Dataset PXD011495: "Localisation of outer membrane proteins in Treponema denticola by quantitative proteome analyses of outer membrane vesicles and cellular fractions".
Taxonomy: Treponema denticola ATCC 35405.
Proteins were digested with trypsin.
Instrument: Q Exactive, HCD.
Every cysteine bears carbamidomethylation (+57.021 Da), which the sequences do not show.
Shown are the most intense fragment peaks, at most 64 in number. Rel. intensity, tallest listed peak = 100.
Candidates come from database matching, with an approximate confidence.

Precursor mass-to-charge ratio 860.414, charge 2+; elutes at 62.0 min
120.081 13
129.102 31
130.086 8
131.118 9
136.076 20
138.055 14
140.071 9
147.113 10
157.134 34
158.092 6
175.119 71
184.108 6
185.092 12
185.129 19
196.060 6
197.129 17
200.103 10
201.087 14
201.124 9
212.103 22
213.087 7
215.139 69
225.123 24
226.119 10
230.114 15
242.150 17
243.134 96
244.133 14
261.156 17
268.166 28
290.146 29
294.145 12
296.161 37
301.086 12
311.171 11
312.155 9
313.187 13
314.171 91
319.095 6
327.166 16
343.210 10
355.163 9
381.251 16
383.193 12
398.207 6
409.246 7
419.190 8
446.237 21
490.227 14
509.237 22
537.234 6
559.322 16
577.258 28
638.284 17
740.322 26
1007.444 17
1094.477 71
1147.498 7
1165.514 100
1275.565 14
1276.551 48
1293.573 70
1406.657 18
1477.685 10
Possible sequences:
1. ELAIQASN[-17.0265]GIYSAEDR - moderate, 70%
Observed mass: 1718.813 Da
Explained peaks:
120.081 13 = ?
129.102 31 = ?
130.086 8 = ?
131.118 9 = ?
136.076 20 = imm(Y)
138.055 14 = ?
140.071 9 = ?
147.113 10 = ?
157.134 34 = internal LA-CO
158.092 6 = y1-NH3
175.119 71 = y1
184.108 6 = ?
185.092 12 = ?
185.129 19 = internal LA
196.060 6 = ?
197.129 17 = ?
200.103 10 = internal QA
201.087 14 = internal AE
201.124 9 = ?
212.103 22 = ?
213.087 7 = ?
215.139 69 = a2
225.123 24 = b2-H2O
226.119 10 = ?
230.114 15 = ?
242.150 17 = internal IQ
243.134 96 = b2
244.133 14 = ?
261.156 17 = ?
268.166 28 = ?
290.146 29 = y2
294.145 12 = ?
296.161 37 = b3-H2O
301.086 12 = ?
311.171 11 = ?
312.155 9 = ?
313.187 13 = internal AIQ
314.171 91 = b3
319.095 6 = ?
327.166 16 = ?
343.210 10 = ?
355.163 9 = internal SN[-17.0265]GI
381.251 16 = ?
383.193 12 = ?
398.207 6 = ?
409.246 7 = b4-H2O
419.190 8 = y3
446.237 21 = ?
490.227 14 = y4
509.237 22 = ?
537.234 6 = ?
559.322 16 = ?
577.258 28 = y5
638.284 17 = y12-H2O^2
740.322 26 = y6
1007.444 17 = y9
1094.477 71 = y10
1147.498 7 = y11-H2O
1165.514 100 = y11
1275.565 14 = y12-H2O
1276.551 48 = y12-NH3
1293.573 70 = y12
1406.657 18 = y13
1477.685 10 = y14